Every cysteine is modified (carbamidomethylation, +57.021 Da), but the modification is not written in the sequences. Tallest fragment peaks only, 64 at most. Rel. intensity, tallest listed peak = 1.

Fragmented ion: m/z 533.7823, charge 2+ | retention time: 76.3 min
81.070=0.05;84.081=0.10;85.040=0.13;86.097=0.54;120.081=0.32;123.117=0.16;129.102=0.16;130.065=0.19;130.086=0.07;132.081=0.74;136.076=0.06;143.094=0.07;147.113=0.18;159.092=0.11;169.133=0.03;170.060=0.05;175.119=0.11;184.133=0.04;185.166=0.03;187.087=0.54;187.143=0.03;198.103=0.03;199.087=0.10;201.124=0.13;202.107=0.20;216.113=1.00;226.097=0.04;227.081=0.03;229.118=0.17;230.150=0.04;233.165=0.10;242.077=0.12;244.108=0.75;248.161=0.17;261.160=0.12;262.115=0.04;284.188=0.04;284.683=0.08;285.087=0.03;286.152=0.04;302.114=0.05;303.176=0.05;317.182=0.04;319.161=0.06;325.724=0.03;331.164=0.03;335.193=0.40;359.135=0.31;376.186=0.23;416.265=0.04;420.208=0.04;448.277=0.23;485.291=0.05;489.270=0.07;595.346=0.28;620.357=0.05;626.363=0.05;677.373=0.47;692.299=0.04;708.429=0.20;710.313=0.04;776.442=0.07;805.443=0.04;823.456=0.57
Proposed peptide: GWDLFLSTK
Chance of being right: 99%
Molecular formula: C51H75N11O14; Precursor error: +0.5 ppm; Matched intensity: 62%; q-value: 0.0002; Species: Ectocarpus siliculosus; Order taken from the database: G1-W2
Explained peaks: a2 (216.113), b2 (244.108), y7 (823.456), L/I immonium (86.097), y3 (335.193), F immonium (120.081), b3 (359.135), y5 (595.346), internal DLF (376.186), y4 (448.277), y6 (708.429), y1 (147.113), internal DL (229.118), y2 (248.161), y1-H2O (129.102), internal LS (201.124), internal LF (261.160), W immonium (159.092), K-NH3 immonium (84.081), internal LF-CO (233.165), internal DLFL (489.270), y1-NH3 (130.086), internal WD (302.114), y7-H2O (805.443), b2-H2O (226.097), y3-H2O (317.182), y2-H2O (230.150)

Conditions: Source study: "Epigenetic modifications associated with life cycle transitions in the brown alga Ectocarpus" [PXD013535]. The biological source of the sample is Ectocarpus siliculosus. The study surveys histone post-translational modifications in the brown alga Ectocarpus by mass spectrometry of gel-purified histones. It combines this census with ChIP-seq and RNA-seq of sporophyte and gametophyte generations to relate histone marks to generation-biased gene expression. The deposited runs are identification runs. Experimental condition: strain: Ec32; material: histones from isolated nuclei; extract: acid-extracted histones, SDS-PAGE gel band, protease digest. Enzymatic digestion was performed using trypsin. The fragmentation method was HCD, and the measurements were made on Q Exactive HF-X.